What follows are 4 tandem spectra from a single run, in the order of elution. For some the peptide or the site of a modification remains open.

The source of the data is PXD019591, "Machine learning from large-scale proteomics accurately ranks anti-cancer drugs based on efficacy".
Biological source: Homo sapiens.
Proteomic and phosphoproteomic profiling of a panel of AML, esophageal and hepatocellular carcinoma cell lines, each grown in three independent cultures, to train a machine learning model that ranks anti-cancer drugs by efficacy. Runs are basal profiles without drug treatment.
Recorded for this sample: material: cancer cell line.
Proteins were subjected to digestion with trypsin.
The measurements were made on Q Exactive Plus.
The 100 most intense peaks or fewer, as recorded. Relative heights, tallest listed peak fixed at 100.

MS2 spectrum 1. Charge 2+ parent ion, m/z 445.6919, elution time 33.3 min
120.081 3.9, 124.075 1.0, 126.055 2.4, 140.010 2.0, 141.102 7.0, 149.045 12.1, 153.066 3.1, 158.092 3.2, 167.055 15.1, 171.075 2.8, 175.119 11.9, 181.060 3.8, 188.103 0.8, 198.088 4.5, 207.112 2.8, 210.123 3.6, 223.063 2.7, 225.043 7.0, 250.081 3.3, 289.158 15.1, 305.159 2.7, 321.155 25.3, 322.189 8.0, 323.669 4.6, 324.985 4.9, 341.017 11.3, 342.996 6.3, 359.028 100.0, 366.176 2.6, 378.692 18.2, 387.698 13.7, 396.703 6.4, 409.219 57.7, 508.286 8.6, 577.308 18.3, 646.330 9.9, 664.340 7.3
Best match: QSS(+79.97)VSFR
Match confidence: 0.85
Also possible: QS(+79.97)SVSFR [0.10]
Same sequence; the site is what is uncertain.
Mods: phosphorylation on S3
Formula: C34H56N11O15P
Mass error: -0.3 ppm
Explained intensity: 36%
Protein match: Keratin, type II cytoskeletal 5 (KRT5, P13647)
Location: 4-10
Organism: Homo sapiens
Peak annotations (first sequence):
409.219 y3
577.308 y5-H3PO4
289.158 y5-H3PO4++
175.119 y1
508.286 y4
322.189 y2
664.340 y6-H3PO4
396.703 precursor-H3PO4++
198.088 b2-H2O
120.081 immonium F
158.092 y1-NH3
305.159 y2-NH3
188.103 a2

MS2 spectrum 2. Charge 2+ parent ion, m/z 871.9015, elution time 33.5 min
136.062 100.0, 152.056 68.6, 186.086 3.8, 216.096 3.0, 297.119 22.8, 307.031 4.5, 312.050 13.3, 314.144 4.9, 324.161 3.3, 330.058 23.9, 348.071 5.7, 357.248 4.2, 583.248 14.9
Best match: QGQSQAASSSSVTS(+79.97)PIK
Match confidence: 0.30
Also possible: QGQSQAASSSS(+79.97)VTSPIK [0.05]; QGQSQAASSS(+79.97)SVTSPIK [0.05]; QGQSQAASS(+79.97)SSVTSPIK [0.05]
Same sequence; the site is what is uncertain.
Peak annotations (first sequence):
297.119 b3-NH3
583.248 b6-NH3
314.144 b3
357.248 y3
186.086 b2

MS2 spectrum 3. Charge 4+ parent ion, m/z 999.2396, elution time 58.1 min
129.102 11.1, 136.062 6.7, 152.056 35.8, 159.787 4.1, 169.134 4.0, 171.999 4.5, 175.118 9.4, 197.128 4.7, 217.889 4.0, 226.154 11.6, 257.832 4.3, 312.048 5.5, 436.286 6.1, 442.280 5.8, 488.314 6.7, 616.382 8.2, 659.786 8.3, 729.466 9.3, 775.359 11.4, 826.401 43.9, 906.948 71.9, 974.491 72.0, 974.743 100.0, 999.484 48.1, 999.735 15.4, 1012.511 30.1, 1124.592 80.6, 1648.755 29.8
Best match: (-17.03)-QASASERLPS(+79.97)VEEAEVPKPLPPASKDEDEDIQSILR
Match confidence: 0.80
Also possible: (-17.03)-QASAS(+79.97)ERLPSVEEAEVPKPLPPASKDEDEDIQSILR [0.05]; (-17.03)-QAS(+79.97)ASERLPSVEEAEVPKPLPPASKDEDEDIQSILR [0.05]
Same sequence; the site is what is uncertain.
Protein match: Ladinin-1 (LAD1, O00515)
Location: 55-90
Organism: Homo sapiens
Peak annotations (first sequence):
974.743 precursor-H3PO4++++
1124.592 y20++
906.948 y16++
826.401 b8
1648.755 b16-H3PO4
226.154 internal PK
775.359 b15-H3PO4++
175.118 y1
729.466 y6
659.786 b12++
616.382 y5
488.314 y4
197.128 internal VP
169.134 internal VP-CO

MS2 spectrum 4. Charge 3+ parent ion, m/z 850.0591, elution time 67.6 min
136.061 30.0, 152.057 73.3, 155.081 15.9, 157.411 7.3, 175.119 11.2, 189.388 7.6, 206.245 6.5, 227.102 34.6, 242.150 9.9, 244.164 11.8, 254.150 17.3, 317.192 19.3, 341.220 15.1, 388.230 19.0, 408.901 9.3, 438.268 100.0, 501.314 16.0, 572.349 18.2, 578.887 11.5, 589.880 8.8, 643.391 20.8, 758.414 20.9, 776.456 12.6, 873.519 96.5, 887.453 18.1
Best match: LSAITMALQYGSES(+79.97)EEDAALAAAR
Match confidence: 0.25
Also possible: LS(+79.97)AITMALQYGSESEEDAALAAAR [0.25]; LSAITMALQYGS(+79.97)ESEEDAALAAAR [0.20]; LSAITMALQY(+79.97)GSESEEDAALAAAR [0.10]
Same sequence; the site is what is uncertain.
Peak annotations (first sequence):
758.414 y8
643.391 y7
317.192 y3
388.230 y4
572.349 y6
887.453 y9
254.150 b3-H2O
501.314 y5
244.164 a3
175.119 y1